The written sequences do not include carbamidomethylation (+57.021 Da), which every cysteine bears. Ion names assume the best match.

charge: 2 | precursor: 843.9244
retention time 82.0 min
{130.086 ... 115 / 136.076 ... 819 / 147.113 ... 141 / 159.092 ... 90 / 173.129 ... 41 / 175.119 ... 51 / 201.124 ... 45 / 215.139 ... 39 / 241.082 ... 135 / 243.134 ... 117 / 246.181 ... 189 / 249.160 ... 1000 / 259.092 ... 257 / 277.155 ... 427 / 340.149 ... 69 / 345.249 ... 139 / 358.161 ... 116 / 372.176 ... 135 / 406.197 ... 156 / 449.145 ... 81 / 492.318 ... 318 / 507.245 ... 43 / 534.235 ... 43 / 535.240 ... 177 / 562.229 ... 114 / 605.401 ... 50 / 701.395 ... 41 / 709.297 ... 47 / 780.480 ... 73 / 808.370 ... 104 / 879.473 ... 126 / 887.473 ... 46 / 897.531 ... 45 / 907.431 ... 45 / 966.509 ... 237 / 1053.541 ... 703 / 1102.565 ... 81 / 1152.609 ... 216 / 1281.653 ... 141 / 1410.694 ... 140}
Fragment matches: y1 (147.113); y2 (246.181); y3 (345.249); y4 (492.318); y5 (605.401); y7 (879.473); y8 (966.509); y9 (1053.541); y10 (1152.609); y11 (1281.653); y12 (1410.694); b2 (277.155); b3 (406.197); b4 (535.240); b7 (808.370); y1-NH3 (130.086); a2 (249.160); a4 (507.245); internal-LE-CO (215.139); internal-EE-H2O (241.082); internal-LE (243.134); internal-EE (259.092); internal-EEV-H2O (340.149); internal-EEV (358.161); internal-LEE (372.176); internal-SSCN (449.145); imm(Y) (136.076)
Top hit: YLEEVSSCNIFVVK, probability 0.99
Chemical formula: C76H119N17O24S
Intensity explained: 89%
Backbone bonds with an ion: 11 of 13
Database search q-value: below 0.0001
Neutral mass: 1685.834 Da
Order not shown by the fragments: Y1-L2, C8-N9

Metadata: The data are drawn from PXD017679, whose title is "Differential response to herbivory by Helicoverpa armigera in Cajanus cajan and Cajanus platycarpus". Sample from Cajanus cajan. Leaf proteomes of pod borer susceptible Cajanus cajan and resistant wild relative Cajanus platycarpus are compared after Helicoverpa armigera herbivory. The design likely includes control and herbivore-fed leaves at time points such as 96 h. Experimental condition: material: leaf. Digestion was done with trypsin. Instrument = Q Exactive HF.